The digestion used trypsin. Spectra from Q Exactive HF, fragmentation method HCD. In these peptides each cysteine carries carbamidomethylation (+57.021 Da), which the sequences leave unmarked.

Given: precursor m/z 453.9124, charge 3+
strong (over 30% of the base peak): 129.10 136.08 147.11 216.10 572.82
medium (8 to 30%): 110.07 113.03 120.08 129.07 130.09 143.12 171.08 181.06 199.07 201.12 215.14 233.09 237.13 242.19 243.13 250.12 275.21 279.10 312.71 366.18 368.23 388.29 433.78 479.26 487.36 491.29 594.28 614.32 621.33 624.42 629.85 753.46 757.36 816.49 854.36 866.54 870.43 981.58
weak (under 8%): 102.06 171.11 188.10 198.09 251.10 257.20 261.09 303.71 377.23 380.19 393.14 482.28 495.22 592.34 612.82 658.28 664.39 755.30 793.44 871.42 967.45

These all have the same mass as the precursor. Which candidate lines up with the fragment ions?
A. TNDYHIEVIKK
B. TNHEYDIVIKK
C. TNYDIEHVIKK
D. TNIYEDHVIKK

The answer is C. Match counts for b and y ions: 9 for A, 7 for B, 15 for C and 9 for D.

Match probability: 99%
Ions assigned:
ion	m/z
y1-H2O	129.10
y1	147.11
Y immonium	136.08
b2	216.10
y9++	572.82
y1-NH3	130.09
y8++	491.29
H immonium	110.07
y10-NH3++	621.33
y2	275.21
y7++	433.78
y5	624.42
y6	753.46
y8	981.58
internal YD	279.10
y3	388.29
internal IK	242.19
b2-NH3	199.07
y7	866.54
y4	487.36
y10++	629.85
internal IEHV	479.26
internal EHV	366.18
internal IE-CO	215.14
y6-H2O++	368.23
internal IE	243.13
internal HV	237.13
y5++	312.71
internal DIEH	495.22
y2-H2O	257.20
b2-H2O	198.09
internal IEH	380.19
internal NYD	393.14
internal YD-CO	251.10
a2	188.10
y8-H2O++	482.28
E immonium	102.06
y6++	377.23